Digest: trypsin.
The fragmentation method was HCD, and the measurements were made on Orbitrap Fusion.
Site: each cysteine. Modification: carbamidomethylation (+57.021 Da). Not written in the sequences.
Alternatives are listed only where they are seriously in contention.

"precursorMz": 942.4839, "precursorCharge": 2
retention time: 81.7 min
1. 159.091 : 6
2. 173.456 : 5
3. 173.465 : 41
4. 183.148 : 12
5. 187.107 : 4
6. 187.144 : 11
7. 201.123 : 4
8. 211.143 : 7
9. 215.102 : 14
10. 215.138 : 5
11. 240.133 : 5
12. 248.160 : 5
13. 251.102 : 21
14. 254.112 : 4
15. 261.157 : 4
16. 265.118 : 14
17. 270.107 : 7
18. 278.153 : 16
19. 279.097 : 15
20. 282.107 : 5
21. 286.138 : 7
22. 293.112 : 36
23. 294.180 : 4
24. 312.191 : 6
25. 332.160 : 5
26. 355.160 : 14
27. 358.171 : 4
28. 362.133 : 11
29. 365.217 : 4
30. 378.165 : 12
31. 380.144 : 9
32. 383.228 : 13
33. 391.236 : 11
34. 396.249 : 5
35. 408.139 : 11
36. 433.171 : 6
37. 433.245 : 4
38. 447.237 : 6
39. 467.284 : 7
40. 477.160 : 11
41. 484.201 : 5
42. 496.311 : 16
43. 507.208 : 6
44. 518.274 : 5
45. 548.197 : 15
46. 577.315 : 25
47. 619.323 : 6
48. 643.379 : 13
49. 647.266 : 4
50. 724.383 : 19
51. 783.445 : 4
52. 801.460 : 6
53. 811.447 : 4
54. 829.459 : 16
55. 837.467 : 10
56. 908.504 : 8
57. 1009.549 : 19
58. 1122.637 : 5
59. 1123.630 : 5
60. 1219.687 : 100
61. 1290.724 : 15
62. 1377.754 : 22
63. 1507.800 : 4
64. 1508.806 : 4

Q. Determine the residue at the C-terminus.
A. Lysine, written K.

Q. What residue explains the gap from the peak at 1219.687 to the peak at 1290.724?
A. Gap 71.037: alanine (A), residue mass 71.037.

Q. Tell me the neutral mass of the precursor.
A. 1882.953 Da, from (m/z − 1.00728) × 2.

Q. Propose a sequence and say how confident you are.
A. VDYESAPITALFWIMK
Estimated confidence: very strong, 99%

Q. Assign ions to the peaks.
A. 278.15 [y2], 391.24 [y3], 577.32 [y4], 724.38 [y5], 837.47 [y6], 908.50 [y7], 1009.55 [y8], 1122.64 [y9], 1219.69 [y10], 1290.72 [y11], 1377.75 [y12], 215.10 [b2], 378.17 [b3], 507.21 [b4], 647.27 [b6-H2O], 187.11 [a2], 183.15 [internal-PI-CO], 187.14 [internal-IT-CO], 211.14 [internal-PI], 215.14 [internal-IT], 251.10 [internal-DY-CO], 261.16 [internal-LF], 265.12 [internal-YE-CO], 279.10 [internal-DY], 293.11 [internal-YE], 294.18 [internal-PIT-H2O], 312.19 [internal-PIT], 362.13 [internal-YES-H2O], 380.14 [internal-YES], 383.23 [internal-APIT], 408.14 [internal-DYE], 433.25 [internal-TALF], 447.24 [internal-LFW], 496.31 [internal-PITAL], 518.27 [internal-ALFW], 643.38 [internal-PITALF], 159.09 [imm W]

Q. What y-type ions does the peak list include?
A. y2, y3, y4, y5, y6, y7, y8, y9, y10, y11 and y12.

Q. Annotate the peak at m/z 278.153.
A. At m/z 278.153 the ion is y2, which denotes the last 2 residues (MK), charge 1+.